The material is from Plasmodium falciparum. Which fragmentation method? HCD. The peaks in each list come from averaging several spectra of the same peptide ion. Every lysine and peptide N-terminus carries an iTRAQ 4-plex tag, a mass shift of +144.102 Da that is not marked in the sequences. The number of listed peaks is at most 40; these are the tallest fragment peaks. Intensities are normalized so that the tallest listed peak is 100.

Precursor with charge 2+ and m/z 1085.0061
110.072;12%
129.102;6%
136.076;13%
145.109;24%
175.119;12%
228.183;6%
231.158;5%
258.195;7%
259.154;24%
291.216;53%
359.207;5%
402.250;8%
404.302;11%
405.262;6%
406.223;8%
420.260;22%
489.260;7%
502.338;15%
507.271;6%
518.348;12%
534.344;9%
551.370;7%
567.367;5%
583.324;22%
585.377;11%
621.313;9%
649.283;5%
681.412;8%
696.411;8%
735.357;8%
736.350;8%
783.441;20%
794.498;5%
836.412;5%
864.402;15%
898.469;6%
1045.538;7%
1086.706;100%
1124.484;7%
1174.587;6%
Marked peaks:
ion	m/z
y1+	291.216
y2+	420.260
y3+	583.324
y4+	696.411
y5+	783.441
y6+	898.469
y7+	1045.538
y8+	1174.587
b1+	259.154
b2+	406.223
b3+	507.271
b4+	621.313
b5+	735.357
b6+	864.402
b8+	1124.484
y2-H2O+	402.250
b3-H2O+	489.260
a1+	231.158
a6+	836.412
immonium Y	136.076
whole tag	145.109
b5+ 13C	736.350
ID: NFTNNEMEFDSLYEK (confidence 99%)
Cleavages seen: 14 of 14
Protein match: ATPase ASNA1 homolog (PFD0725c, Q8I1T8)
Protein's organism: Plasmodium falciparum
Order taken from the database: none